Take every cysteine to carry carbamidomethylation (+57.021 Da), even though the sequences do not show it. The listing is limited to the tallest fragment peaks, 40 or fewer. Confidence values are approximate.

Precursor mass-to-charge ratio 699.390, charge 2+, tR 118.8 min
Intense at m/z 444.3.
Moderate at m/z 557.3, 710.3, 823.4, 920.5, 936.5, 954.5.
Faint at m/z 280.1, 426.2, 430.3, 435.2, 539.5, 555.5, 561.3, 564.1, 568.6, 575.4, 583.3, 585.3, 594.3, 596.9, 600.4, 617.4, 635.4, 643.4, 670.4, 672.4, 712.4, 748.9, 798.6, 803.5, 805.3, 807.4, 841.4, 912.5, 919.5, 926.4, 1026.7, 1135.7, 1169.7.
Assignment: EELNNQILPSIK
Confidence: 99%
Other contenders: none
Measured neutral mass: 1396.765 Da
Peak assignments: y4-H2O 426.2; y4 444.3; y5-H2O 539.5; y5 557.3; b5-NH3 583.3; b5 600.4; y6 670.4; b6-H2O 710.3; y7 798.6; b7-H2O 823.4; b7 841.4; y8 912.5; a8 926.4; b8-H2O 936.5; b8 954.5; y9 1026.7

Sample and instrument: The sample derives from Leishmania donovani. Sample details: strain: HU3; material: promastigote cells; time: mid-logarithmic growth phase; medium: RPMI with 10% fetal bovine serum and hemin. Protein digestion was performed with trypsin. The spectra were recorded on LTQ Orbitrap Velos. Fragment masses are of low resolution, good to about 0.5 m/z.